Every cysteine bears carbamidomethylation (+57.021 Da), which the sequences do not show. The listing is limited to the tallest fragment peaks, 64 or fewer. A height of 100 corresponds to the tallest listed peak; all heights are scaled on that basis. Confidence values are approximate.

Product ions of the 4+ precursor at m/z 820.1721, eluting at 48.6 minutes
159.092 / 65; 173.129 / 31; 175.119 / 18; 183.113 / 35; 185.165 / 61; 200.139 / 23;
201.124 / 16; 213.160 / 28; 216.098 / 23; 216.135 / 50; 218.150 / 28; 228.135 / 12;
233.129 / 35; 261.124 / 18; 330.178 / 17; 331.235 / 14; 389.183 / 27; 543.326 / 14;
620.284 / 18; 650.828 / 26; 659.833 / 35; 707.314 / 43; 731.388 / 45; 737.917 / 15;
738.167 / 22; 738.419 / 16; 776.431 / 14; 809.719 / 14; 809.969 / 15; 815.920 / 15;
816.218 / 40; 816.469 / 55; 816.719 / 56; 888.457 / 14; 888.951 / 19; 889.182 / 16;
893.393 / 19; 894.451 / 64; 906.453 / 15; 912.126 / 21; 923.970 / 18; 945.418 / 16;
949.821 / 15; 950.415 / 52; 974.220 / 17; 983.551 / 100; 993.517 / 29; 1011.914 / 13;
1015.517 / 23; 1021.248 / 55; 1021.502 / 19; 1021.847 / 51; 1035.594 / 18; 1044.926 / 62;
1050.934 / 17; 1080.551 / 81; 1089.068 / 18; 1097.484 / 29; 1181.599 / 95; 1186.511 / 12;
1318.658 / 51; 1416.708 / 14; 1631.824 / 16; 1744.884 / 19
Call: SKNTLTGLARGDAEFVDAIHTSVYGMGTPIR
Estimated probability: 90%
Other candidates: none in contention
Modified residues: none | Matched intensity: 32% | Cleavages seen: 14 of 30 | From protein: Vitellogenin-1 (Yp1, P02843) | Location: 291-321 | Organism: Drosophila melanogaster | Precursor neutral mass: 3276.659 Da
Marked peaks:
175.119 → y1
216.135 → b2
330.178 → b3
543.326 → y5
650.828 → y12-H2O++
659.833 → y12++
731.388 → y7
815.920 → precursor-NH3++++
888.457 → b17++
888.951 → b17++ 13C
894.451 → y8
912.126 → y26+++
923.970 → b18++
949.821 → y27+++
993.517 → y9
1080.551 → y10
1181.599 → y11
1318.658 → y12

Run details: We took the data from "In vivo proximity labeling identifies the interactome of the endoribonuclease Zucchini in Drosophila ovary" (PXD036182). The sample analysed here came from Drosophila melanogaster. The sample: material: ovary; genotype: transgenic Zucchini-TurboID; treatment: bait: Zucchini-TurboID; extract: streptavidin-enriched biotinylated peptides. Protease used: trypsin. Data were collected with HCD fragmentation on Orbitrap Eclipse.